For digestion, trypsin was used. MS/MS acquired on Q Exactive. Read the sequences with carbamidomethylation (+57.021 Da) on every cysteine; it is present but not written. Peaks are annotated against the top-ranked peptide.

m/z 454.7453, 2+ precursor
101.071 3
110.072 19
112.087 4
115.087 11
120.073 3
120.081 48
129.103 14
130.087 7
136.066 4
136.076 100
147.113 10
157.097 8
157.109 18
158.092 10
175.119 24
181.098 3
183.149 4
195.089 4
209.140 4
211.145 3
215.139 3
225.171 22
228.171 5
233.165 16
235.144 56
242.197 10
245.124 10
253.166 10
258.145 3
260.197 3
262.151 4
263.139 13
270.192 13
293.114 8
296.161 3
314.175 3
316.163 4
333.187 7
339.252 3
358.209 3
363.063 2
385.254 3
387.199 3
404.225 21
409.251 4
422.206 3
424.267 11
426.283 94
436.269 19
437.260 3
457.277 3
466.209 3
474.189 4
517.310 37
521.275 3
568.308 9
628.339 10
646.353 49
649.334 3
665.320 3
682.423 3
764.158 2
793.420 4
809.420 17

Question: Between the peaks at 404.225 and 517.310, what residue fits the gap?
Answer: They sit 113.085 apart, and that matches leucine or isoleucine (L/I) (residue mass 113.084).

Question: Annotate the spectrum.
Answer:
175.119: y1 +R
262.151: y2 +S
333.187: y3 +A
404.225: y4 +A
517.310: y5 +L
646.353: y6 +E
809.420: y7 +Y
263.139: b2 +VY
157.109: y1-H2O
158.092: y1-NH3
316.163: y3-NH3
387.199: y4-NH3
628.339: y6-H2O
235.144: a2
293.114: int. YE
112.087: imm(R-NH3)
136.076: imm(Y)

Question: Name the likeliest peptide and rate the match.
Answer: VYELAASR
Estimated confidence: very strong, 99%

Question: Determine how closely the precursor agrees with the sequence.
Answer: Calculated m/z: 454.7454; error: -0.3 ppm.

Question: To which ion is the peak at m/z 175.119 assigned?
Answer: mz=175.119; ion=y1; description=the last residue (R), charge 1+